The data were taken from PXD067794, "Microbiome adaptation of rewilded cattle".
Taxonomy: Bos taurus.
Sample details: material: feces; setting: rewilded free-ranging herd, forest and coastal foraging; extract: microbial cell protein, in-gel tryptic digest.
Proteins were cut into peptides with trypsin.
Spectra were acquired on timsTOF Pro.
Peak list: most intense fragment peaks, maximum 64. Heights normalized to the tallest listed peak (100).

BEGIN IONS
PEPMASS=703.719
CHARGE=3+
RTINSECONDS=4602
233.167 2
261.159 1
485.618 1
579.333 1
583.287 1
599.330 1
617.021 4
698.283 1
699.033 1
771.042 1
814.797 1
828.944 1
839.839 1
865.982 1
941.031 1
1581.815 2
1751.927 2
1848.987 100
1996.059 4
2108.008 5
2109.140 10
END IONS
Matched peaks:
  1581.815 y(13)
  1751.927 y(15)
  1848.987 y(16)
  1996.059 y(17)
  261.159 b(2)
  233.167 a(2)
  2109.140 parent
Matches:
#1 LFPVAYNLVKPFLSEDTR (prob. 0.60)
Precursor neutral mass: 2108.135 Da